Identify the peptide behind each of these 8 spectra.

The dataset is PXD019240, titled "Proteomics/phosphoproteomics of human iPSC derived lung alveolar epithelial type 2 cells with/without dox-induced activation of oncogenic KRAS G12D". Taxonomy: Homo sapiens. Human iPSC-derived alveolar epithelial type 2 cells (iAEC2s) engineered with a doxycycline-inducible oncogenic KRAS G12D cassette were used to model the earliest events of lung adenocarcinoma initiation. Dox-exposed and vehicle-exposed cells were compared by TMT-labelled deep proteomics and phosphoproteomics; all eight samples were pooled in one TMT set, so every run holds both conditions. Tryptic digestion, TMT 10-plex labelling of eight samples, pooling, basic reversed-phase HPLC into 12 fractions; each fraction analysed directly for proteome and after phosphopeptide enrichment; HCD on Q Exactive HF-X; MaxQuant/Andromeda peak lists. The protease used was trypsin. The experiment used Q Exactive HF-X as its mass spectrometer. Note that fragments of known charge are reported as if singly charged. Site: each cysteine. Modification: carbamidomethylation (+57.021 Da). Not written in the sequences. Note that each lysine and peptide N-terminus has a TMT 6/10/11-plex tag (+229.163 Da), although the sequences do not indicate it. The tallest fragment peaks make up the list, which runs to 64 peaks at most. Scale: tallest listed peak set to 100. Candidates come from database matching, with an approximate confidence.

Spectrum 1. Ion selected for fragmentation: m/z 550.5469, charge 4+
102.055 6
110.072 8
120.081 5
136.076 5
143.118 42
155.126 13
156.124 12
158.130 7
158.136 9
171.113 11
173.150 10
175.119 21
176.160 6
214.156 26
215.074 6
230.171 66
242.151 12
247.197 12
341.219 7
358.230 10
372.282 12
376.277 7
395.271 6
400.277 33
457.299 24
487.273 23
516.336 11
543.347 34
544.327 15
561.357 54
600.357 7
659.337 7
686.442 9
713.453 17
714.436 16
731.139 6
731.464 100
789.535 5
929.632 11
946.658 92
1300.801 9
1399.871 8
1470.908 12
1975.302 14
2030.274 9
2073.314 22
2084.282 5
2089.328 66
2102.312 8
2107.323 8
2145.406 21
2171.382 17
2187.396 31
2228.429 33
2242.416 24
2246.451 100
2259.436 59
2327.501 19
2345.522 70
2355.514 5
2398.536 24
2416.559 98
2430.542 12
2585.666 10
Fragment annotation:
  230.17 whole tag
  487.27 b2
  175.12 y1
  358.23 b1
  600.36 b3
  102.06 immonium E
Putative peptide: QELQEEEEQTKPPR, fairly confident
Elemental formula: C88[13C]8H157N23[15N]2O33
Precursor neutral mass: 2198.158 Da
Order taken from the database: Q4-P13

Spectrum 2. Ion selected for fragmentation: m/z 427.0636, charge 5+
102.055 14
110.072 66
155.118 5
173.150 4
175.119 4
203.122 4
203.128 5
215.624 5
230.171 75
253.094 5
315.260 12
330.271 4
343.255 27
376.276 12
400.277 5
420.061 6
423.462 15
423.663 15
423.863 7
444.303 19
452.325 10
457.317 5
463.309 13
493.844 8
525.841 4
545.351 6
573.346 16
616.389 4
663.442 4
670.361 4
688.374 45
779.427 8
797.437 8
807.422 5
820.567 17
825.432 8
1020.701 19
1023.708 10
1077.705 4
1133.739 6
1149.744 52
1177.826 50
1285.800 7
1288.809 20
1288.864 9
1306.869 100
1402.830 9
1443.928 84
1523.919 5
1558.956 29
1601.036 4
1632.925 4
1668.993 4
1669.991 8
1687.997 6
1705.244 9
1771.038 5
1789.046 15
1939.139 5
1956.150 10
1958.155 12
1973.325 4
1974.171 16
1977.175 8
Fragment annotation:
  1306.87 y5
  1443.93 y6
  230.17 whole tag
  110.07 immonium H
  1177.83 y4
  688.37 b4
  1558.96 y7
  343.26 b1
  444.30 b2
  820.57 y3
  573.35 b3
  1789.05 y9
  423.46 parent-H2O^5
  423.66 parent-NH3^5
  102.06 immonium E
  463.31 y2
  376.28 y1
  315.26 a1
  1288.86 y5-H2O
  825.43 b5
  797.44 a5
  1669.99 y8-H2O
  423.86 parent-NH3^5 iso1
  1688.00 y8
  545.35 a3
  253.09 DH internal
  1771.04 y9-H2O
  807.42 b5-H2O
  1668.99 b8
  670.36 b4-H2O
Putative peptide: ITEDHEKKSK, confident
Elemental formula: C83[13C]16H167N19[15N]4O27
Precursor neutral mass: 2130.282 Da
Order taken from the database: none

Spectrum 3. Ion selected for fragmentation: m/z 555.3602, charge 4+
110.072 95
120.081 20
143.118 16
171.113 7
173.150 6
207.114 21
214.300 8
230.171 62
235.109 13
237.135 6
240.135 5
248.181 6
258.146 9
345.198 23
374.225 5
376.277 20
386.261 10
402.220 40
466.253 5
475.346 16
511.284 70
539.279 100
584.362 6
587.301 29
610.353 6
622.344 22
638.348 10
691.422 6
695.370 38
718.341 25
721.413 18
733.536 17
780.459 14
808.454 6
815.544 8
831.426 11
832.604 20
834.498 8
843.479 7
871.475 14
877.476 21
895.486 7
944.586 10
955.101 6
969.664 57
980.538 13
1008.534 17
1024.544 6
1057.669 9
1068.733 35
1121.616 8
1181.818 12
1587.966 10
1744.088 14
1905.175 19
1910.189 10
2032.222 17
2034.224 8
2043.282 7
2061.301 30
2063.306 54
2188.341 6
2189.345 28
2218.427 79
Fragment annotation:
  2218.43 parent
  230.17 whole tag
  376.28 y1
  475.35 y2
  1744.09 b9
  944.59 b4
  1057.67 b5
  815.54 b3
  691.42 y4
Putative peptide: VKEELLKTDVK, fairly confident
Elemental formula: C90[13C]16H184N18[15N]4O27
Precursor neutral mass: 2217.412 Da
Order taken from the database: V1-E3, L6-K7, T8-D9

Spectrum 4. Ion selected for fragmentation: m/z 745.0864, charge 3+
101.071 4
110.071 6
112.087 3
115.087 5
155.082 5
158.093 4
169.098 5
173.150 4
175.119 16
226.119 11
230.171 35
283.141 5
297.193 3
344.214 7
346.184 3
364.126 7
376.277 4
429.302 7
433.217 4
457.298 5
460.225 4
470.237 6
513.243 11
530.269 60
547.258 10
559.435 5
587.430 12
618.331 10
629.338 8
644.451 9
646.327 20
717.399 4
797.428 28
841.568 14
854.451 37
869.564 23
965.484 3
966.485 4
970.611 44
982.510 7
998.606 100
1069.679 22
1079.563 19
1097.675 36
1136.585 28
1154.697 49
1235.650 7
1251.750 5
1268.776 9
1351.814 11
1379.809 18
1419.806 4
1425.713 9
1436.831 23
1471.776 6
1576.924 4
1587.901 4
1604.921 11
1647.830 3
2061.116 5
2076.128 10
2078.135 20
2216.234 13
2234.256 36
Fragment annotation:
  998.61 b5
  530.27 y6
  1154.70 b7
  970.61 a5
  854.45 y10
  1097.68 b6
  230.17 whole tag
  1136.59 y13
  797.43 y9
  869.56 b4
  1436.83 b10
  1069.68 a6
  1079.56 y12
  1379.81 b9
  175.12 y1
  841.57 a4
  587.43 b1
  226.12 PQ internal
  1604.92 b12
  1351.81 a9
  513.24 y6-NH3
  618.33 y14++
  644.45 b2
  629.34 y7
  1235.65 y14
  982.51 y11
  283.14 GPQ internal
  559.44 a1
  169.10 PA internal
  1251.75 b8
  155.08 GP internal
  101.07 immonium Q
  1576.92 a12
  966.49 y11-NH3 iso1
  1587.90 b12-NH3
  433.22 y5
  158.09 y1-NH3
  1419.81 b10-NH3
  965.48 y11-NH3
  112.09 immonium R-NH3
  346.18 y4
Putative peptide: KGPQEVGPQGPAVPSGGGR, confident
Elemental formula: C91[13C]8H163N27[15N]2O29
Precursor neutral mass: 2232.237 Da
Order taken from the database: P3-Q4, P11-A12

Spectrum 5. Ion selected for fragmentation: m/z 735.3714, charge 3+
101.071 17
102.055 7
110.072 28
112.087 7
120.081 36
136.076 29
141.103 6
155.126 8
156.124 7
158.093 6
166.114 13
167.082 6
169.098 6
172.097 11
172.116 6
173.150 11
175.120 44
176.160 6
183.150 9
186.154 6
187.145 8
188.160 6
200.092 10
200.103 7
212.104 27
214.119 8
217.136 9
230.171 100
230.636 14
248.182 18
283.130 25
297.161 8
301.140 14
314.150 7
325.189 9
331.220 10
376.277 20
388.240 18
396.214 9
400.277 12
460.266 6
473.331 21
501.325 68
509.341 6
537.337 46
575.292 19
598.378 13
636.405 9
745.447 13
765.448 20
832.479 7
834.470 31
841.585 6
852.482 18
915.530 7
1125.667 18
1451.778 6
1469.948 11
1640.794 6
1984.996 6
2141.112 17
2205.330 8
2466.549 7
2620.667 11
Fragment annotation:
  230.17 whole tag
  501.33 b3
  175.12 y1
  120.08 immonium F
  473.33 a3
  575.29 y4
  388.24 b2
  101.07 immonium Q
  230.64 y3++
  166.11 y2++
  598.38 b4
  745.45 b5
  331.22 b1
  102.06 immonium E
  832.48 b6
  112.09 immonium R-NH3
  460.27 y3
  158.09 y1-NH3
Putative peptide: TGIPFSQM[Oxidation]IFFDDERR, confident
Elemental formula: C96[13C]4H151N24[15N]O29S
Precursor neutral mass: 2203.092 Da
Order taken from the database: Q7-D12

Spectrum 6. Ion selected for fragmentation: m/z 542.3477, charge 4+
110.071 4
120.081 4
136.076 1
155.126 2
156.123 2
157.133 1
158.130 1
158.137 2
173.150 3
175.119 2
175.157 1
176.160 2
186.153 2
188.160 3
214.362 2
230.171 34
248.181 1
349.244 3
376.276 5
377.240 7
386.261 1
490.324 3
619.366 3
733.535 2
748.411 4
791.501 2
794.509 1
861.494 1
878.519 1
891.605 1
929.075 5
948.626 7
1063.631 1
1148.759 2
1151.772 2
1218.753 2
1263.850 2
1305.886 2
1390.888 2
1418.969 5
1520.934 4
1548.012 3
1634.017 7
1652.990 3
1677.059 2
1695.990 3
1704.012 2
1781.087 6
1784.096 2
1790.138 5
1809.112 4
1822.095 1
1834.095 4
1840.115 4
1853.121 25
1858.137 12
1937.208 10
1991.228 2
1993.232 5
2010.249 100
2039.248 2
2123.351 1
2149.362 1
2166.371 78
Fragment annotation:
  2166.37 parent
  230.17 whole tag
  377.24 b1
  948.63 y5
  1418.97 y7
  1790.14 y10
  376.28 y1
  120.08 immonium F
  748.41 b4
  619.37 b3
  349.24 a1
  490.32 b2
  1548.01 y8
  1305.89 y6
  1677.06 y9
  733.54 y2
  1218.75 b6
  891.61 y4
  861.49 b5
Putative peptide: FIEELKGGTKK, fairly confident
Elemental formula: C89[13C]16H176N18[15N]4O25
Precursor neutral mass: 2165.362 Da
Order taken from the database: G8-T9

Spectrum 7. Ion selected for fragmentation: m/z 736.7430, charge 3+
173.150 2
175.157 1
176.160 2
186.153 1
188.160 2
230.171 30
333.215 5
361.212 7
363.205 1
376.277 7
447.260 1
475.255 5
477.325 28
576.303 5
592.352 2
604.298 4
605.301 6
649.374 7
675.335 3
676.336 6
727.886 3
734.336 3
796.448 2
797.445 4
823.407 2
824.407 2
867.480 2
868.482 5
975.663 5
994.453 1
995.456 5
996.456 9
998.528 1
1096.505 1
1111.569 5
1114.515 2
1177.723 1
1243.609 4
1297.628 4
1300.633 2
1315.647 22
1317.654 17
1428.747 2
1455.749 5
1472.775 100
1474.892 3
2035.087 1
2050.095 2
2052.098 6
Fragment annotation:
  230.17 whole tag
  376.28 y1
  975.66 y4
  734.34 b4
  1474.89 y9
  1177.72 y6
Putative peptide: CSEQPSISDIKEK, fairly confident
Elemental formula: C86[13C]12H165N20[15N]3O31S
Precursor neutral mass: 2207.207 Da
Order taken from the database: C1-Q4, P5-I7, S8-D9, I10-E12

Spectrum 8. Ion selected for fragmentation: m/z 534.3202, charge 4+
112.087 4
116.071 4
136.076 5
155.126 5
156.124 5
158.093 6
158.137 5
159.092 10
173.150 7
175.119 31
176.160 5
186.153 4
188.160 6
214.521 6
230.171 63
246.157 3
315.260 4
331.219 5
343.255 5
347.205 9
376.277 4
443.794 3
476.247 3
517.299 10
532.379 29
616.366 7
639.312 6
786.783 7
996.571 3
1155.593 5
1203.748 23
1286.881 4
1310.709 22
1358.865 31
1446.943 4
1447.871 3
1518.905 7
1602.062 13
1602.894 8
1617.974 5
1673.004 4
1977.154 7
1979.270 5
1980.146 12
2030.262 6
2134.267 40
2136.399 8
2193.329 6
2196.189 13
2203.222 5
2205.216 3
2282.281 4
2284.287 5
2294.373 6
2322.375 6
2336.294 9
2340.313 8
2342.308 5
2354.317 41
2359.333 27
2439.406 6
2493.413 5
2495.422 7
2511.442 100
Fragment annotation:
  230.17 whole tag
  2134.27 parent
  175.12 y1
  532.38 y2
  159.09 immonium W
  517.30 b2
  1602.89 b10
  616.37 b3
  1518.91 y9
  158.09 y1-NH3
  331.22 b1
  1617.97 y10
  112.09 immonium R-NH3
  1447.87 y8
Putative peptide: TWVASNEIKDKR, confident
Elemental formula: C87[13C]12H163N22[15N]3O26
Precursor neutral mass: 2133.252 Da
Order taken from the database: S5-D10